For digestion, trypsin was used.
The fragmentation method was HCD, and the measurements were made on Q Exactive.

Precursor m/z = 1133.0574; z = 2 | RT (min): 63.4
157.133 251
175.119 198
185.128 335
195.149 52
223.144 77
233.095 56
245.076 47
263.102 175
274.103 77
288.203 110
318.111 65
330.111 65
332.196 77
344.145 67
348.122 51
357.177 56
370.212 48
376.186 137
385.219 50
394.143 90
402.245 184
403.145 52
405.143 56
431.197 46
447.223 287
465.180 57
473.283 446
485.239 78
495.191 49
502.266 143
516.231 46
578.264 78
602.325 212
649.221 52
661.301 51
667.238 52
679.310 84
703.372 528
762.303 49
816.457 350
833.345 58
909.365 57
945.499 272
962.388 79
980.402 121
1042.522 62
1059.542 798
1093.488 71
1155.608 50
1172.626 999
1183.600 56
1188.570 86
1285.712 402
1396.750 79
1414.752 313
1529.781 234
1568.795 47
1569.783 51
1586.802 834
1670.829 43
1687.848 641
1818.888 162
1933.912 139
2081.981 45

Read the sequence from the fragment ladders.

The precursor at m/z 1133.0574 with charge 2+ has a neutral mass of 2264.100 Da.

The y series is read from the C-terminus and starts from water plus a proton (19.018):
y1 175.119: +156.101 = R
y2 288.203: +113.084 = L/I
y3 402.245: +114.042 = N
y4 473.283: +71.038 = A
y5 602.325: +129.042 = E
y6 703.372: +101.047 = T
y7 816.457: +113.085 = L/I
y8 945.499: +129.042 = E
y9 1059.542: +114.043 = N
y10 1172.626: +113.084 = L/I
y11 1285.712: +113.086 = L/I
y12 1414.752: +129.040 = E
y13 1529.781: +115.029 = D
y14 1586.802: +57.021 = G
y15 1687.848: +101.046 = T
y16 1818.888: +131.040 = M
y17 1933.912: +115.024 = D
Spacing between the final y ion and MH+: 331.20 = an unresolved gap

Stepping through the b ions from the N-terminus, beginning from a proton (1.007):
b2 185.128: +184.121 = a gap that could be A + L/I
b3 332.196: +147.068 = F
b4 447.223: +115.027 = D
b5 578.264: +131.041 = M
b6 679.310: +101.046 = T
b ion 980.402: +301.092 = a gap that could be D + W
b ion 1093.488: +113.086 = L/I

Reading, N- to C-terminus: (184.121 Da)FDMTGDELLNELTEANLR (unresolved stretches are given as masses). L stands for leucine or isoleucine, which have the same mass.

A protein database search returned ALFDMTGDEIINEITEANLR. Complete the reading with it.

AL weighs 184.121, for the gap of 184.121.
Calculated mass 2264.099 Da; observed 2264.100 Da.

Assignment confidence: 0.99
Peaks accounted for: a2 at 157.13 | y1 at 175.12 | b2 at 185.13 | int. MT at 233.10 | int. DE at 245.08 | int. FD at 263.10 | int. TGD at 274.10 | y2 at 288.20 | int. DMT-H2O at 330.11 | b3 at 332.20 | int. DMT at 348.12 | int. INE at 357.18 | int. LFD at 376.19 | y3-NH3 at 385.22 | int. FDM at 394.14 | y3 at 402.25 | int. TGDE at 403.15 | int. DMTG at 405.14 | b4 at 447.22 | y4 at 473.28 | int. FDMT at 495.19 | b5 at 578.26 | y5 at 602.33 | b6-H2O at 661.30 | b6 at 679.31 | y6 at 703.37 | y7 at 816.46 | b8-H2O at 833.35 | y8 at 945.50 | b9-H2O at 962.39 | b9 at 980.40 | y9-NH3 at 1042.52 | y9 at 1059.54 | b10 at 1093.49 | y10-NH3 at 1155.61 | y10 at 1172.63 | b11-H2O at 1188.57 | y11 at 1285.71 | y12-H2O at 1396.75 | y12 at 1414.75 | y13 at 1529.78 | y14-H2O at 1568.80 | y14-NH3 at 1569.78 | y14 at 1586.80 | y15-NH3 at 1670.83 | y15 at 1687.85 | y16 at 1818.89 | y17 at 1933.91